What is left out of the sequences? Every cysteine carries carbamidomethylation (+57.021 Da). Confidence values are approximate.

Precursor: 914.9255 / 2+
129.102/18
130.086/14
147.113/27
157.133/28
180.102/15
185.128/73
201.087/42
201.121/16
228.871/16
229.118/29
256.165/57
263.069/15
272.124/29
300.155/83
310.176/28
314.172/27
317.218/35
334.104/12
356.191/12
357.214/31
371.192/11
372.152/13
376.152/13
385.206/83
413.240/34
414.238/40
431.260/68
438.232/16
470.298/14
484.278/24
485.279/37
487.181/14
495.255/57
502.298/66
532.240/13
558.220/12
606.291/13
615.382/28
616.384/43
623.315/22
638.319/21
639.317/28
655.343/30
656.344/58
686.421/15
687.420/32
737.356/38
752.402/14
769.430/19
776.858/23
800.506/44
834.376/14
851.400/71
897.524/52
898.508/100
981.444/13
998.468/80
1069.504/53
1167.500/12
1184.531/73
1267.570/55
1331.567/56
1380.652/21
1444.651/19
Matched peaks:
y1: 147.113
y2: 310.176
y4: 438.232
y5: 495.255
y6: 623.315
y7: 737.356
y8: 851.400
y9: 998.468
y10: 1069.504
y11: 1184.531
y12: 1331.567
y13: 1444.651
b2: 185.128
b3: 256.165
b4: 385.206
y1-H2O: 129.102
y1-NH3: 130.086
y6-NH3: 606.291
y8-NH3: 834.376
y9-NH3: 981.444
y11-NH3: 1167.500
y12-CH4SO: 1267.570
y13-CH4SO: 1380.652
a2: 157.133
a4: 357.214
int(AAE): 272.124
int(AEI): 314.172
int(M(+15.99)DA): 334.104
int(IM(+15.99)D): 376.152
Candidate: LAAEIM(+15.99)DAFNNQGGAYK
Posterior probability: 0.99
Alternative assignments: n/a
Mods: oxidation on M6
Molecular formula: C79H121N21O27S
Mass error: -5.3 ppm
Share of listed intensity explained: 49%
Backbone bonds with an ion: 14 of 16
Taxon: Segatella baroniae
Neutral mass: 1827.836 Da
Residues the ladder does not order: L1-A2, G14-A15

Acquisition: The biological material was derived from Segatella baroniae B14. The sample: strain: B14; material: cells; medium: M2-B. Protein digestion was performed with trypsin. The peptide ions were fragmented by HCD; the mass spectrometer was Q Exactive HF.